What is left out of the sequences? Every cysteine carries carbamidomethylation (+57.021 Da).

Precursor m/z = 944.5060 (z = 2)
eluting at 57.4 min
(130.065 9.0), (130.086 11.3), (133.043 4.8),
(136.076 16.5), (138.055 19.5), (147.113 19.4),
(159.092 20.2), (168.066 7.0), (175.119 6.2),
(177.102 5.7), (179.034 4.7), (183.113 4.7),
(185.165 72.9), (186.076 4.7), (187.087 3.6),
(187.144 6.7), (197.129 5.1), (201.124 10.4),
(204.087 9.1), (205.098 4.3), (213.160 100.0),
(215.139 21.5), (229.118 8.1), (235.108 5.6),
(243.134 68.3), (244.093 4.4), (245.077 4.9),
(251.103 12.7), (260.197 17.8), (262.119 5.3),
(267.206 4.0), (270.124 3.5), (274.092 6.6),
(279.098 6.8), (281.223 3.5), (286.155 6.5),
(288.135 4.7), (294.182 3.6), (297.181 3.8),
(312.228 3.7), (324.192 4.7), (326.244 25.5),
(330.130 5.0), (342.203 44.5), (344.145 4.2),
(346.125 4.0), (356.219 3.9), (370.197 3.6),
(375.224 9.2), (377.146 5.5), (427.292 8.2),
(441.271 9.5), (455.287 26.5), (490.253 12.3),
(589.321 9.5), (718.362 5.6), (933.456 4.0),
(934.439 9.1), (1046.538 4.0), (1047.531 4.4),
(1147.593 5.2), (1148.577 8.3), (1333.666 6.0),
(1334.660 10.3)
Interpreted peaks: y1 at 147.113, y2 at 260.197, y3 at 375.224, y4 at 490.253, y5 at 589.321, y6 at 718.362, y8 at 934.439, y9 at 1047.531, y10 at 1148.577, y11 at 1334.660, b2 at 213.160, b3 at 326.244, b4 at 455.287, y1-NH3 at 130.086, a2 at 185.165, a4 at 427.292, int TL-CO at 187.144, int TL-H2O at 197.129, int EV-CO at 201.124, int TL at 215.139, int EV at 229.118, int LE at 243.134, int N(+0.98)E at 245.077, int WT-H2O at 270.124, int VW at 286.155, int WT at 288.135, int VLE-H2O at 324.192, int VDD at 330.130, int VLE at 342.203, int N(+0.98)EV at 344.145, int TN(+0.98)E at 346.125, int VLEV at 441.271, immonium W at 159.092
Best candidate: LVLEVWTLTN(+0.98)EVDDLK, likely / LVLEVWTLTNEVDDLK picked at isotope +1, unlikely
Neutral mass: 1886.997 Da

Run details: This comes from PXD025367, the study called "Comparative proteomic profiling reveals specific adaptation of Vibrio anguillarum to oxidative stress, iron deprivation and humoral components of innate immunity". The sample: organism: Vibrio anguillarum. The protease here was trypsin. Acquisition details: instrument Q Exactive, fragmentation HCD.